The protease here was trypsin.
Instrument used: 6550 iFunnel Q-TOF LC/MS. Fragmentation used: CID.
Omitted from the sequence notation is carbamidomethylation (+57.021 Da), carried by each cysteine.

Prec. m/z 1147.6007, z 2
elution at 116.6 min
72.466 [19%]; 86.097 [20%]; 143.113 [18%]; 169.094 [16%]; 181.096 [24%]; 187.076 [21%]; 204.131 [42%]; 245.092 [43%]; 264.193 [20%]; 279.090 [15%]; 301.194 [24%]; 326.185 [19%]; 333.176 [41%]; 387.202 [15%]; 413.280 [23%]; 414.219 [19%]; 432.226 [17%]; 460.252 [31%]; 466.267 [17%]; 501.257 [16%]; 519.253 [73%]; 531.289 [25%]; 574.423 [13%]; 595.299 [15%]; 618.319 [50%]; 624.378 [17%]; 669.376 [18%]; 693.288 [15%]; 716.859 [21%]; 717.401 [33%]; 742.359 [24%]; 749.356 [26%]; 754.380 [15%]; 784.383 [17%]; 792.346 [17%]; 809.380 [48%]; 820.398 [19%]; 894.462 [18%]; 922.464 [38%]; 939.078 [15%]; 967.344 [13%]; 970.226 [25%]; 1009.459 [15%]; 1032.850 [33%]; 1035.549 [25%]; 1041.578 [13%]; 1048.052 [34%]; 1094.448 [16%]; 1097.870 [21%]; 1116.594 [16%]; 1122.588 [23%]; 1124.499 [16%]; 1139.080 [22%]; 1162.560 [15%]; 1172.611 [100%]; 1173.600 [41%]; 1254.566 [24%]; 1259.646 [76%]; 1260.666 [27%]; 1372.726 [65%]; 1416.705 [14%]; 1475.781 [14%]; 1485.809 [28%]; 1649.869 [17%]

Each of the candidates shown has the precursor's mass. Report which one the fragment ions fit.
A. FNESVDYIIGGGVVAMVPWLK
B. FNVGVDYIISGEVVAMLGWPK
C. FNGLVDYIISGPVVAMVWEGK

C, that is, FNGLVDYIISGPVVAMVWEGK. Count the b and y ions that match: 0 for A, 0 for B and 16 for C.

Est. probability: 0.99
Labelled peaks: {"204.131": "y2+", "333.176": "y3+", "519.253": "y4+", "618.319": "y5+", "749.356": "y6+", "820.398": "y7+", "1172.611": "y11+", "1259.646": "y12+", "1372.726": "y13+", "1485.809": "y14+", "432.226": "b4+", "531.289": "b5+", "809.380": "b7+", "922.464": "b8+", "1035.549": "b9+", "1122.588": "b10+", "245.092": "b2-NH3+", "414.219": "b4-H2O+", "792.346": "b7-NH3+", "1162.560": "b11-NH3+", "1139.080": "parent-NH3++", "86.097": "imm(L/I)"}